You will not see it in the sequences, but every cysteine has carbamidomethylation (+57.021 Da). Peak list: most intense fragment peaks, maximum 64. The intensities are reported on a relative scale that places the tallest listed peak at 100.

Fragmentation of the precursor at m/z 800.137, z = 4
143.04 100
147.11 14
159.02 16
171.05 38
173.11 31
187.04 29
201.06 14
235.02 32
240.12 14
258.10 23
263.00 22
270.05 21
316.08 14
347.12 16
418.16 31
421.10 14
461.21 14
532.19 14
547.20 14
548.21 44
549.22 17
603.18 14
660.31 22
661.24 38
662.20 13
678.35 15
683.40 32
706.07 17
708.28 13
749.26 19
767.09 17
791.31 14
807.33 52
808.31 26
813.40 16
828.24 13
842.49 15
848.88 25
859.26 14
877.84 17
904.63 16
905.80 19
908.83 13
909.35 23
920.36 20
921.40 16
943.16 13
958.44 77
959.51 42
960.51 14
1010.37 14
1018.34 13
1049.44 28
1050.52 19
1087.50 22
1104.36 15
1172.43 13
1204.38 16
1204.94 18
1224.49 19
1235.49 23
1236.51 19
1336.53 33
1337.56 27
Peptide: AVSIDPAHSLGDAFGM(ox)DLCHEPSIISSNLK, secure, 99%
Modified residues: oxidation on M16; Chemical formula: C137H217N37O47S2; Matched intensity: 44%; Backbone bonds with an ion: 16 of 29; Organism: Trichodesmium erythraeum; Precursor neutral mass: 3196.519 Da
Labelled peaks: 147.11: y1 | 461.21: y4 | 548.21: y5 | 661.24: y6 | 958.44: y9 | 1087.50: y10 | 1224.49: y11 | 749.26: y13(2+) | 807.33: y14(2+) | 909.35: y16(2+) | 1104.36: y20(2+) | 848.88: y23(3+) | 943.16: y26(3+) | 171.05: b2 | 258.10: b3 | 791.31: b8 | 240.12: b3-18 | 143.04: a2 | 549.22: y5 M+1 | 662.20: y6 M+1 | 959.51: y9 M+1

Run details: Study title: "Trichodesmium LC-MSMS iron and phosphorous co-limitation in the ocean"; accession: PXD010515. Organism of origin: Trichodesmium erythraeum IMS101. Experimental condition: strain: IMS101. Digestion was done with trypsin. Acquired on Orbitrap Fusion. Fragments were measured at unit resolution, so match them within 0.5 m/z.